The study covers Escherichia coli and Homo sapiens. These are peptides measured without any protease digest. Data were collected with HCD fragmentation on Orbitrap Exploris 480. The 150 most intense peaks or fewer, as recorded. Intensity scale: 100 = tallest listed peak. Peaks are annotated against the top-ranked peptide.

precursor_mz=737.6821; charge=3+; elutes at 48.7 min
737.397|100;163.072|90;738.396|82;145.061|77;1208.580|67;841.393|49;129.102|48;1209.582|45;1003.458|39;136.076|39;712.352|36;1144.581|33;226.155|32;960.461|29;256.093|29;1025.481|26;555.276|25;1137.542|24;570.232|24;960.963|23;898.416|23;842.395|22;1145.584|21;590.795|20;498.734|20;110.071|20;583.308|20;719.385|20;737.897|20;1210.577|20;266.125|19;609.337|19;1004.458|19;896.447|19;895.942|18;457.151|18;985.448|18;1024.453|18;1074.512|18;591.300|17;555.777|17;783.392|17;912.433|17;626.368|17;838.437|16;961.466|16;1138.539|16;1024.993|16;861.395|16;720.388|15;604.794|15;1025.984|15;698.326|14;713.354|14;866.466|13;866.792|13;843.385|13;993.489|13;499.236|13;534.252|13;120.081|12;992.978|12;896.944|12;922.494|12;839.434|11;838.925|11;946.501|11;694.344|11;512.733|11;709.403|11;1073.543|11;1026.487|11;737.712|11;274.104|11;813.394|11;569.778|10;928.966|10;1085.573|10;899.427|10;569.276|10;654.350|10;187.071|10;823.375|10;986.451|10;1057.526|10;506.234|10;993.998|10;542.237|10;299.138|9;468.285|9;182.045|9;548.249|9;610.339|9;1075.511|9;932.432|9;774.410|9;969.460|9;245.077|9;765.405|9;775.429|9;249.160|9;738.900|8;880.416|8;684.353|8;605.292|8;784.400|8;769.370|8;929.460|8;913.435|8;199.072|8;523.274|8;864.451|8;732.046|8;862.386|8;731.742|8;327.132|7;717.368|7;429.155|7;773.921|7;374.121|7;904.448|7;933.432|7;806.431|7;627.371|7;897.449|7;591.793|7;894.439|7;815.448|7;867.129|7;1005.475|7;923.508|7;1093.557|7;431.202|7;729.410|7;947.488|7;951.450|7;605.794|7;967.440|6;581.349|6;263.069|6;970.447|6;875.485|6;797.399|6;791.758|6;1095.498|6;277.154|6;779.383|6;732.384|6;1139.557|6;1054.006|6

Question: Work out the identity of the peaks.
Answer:
m/z 163.072: y2
m/z 145.061: y2-H2O
m/z 1208.580: b10
m/z 1209.582: b10 isotope
m/z 1003.458: y9
m/z 136.076: Y immonium
m/z 712.352: int(PKIEDE)
m/z 1144.581: b10-CH4SO
m/z 226.155: int(PK)
m/z 960.461: b16^2
m/z 256.093: b3-CH4SO
m/z 1137.542: b9
m/z 570.232: b5
m/z 960.963: b16^2 isotope
m/z 1145.584: b10-CH4SO isotope
m/z 110.071: H immonium
m/z 583.308: int(PKIED)
m/z 1210.577: b10 2nd isotope
m/z 1004.458: y9 isotope
m/z 896.447: b15^2 isotope
m/z 895.942: b15^2
m/z 457.151: b4
m/z 985.448: y9-H2O
m/z 1024.453: b8
m/z 1074.512: y10
m/z 838.437: b14^2
m/z 961.466: b16^2 2nd isotope
m/z 1138.539: b9 isotope
m/z 1024.993: b17^2
m/z 861.395: b7
m/z 604.794: b10^2
m/z 698.326: b6
m/z 713.354: int(PKIEDE) isotope
m/z 843.385: b7-H2O
m/z 896.944: b15^2 2nd isotope
m/z 512.733: b8^2
m/z 1073.543: b9-CH4SO
m/z 274.104: y3-H2O
m/z 569.778: b9^2 isotope
m/z 569.276: b9^2
m/z 187.071: int(EG)
m/z 986.451: y9-H2O isotope
m/z 506.234: b5-CH4SO
m/z 542.237: a5
m/z 299.138: int(YY-CO)
m/z 468.285: int(PKIE)
m/z 1075.511: y10 isotope
m/z 245.077: int(ED)
m/z 765.405: b13-NH3^2
m/z 249.160: int(YL-CO)
m/z 605.292: b10^2 isotope
m/z 199.072: b2-CH4SO
m/z 327.132: int(YY)
m/z 717.368: b12^2
m/z 429.155: a4
m/z 773.921: b13^2
m/z 374.121: int(EDE)
m/z 897.449: b15^2 3rd isotope
m/z 431.202: b7^2
m/z 951.450: b16-H2O^2
m/z 605.794: b10^2 2nd isotope
m/z 263.069: b2
m/z 797.399: b7-CH4SO
m/z 277.154: int(YL)

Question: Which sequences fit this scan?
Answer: DM(+15.99)GHLKYYLAPKIEDEEGS - secure

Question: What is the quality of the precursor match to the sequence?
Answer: The theoretical m/z is 737.6807, which gives an error of +2.0 ppm.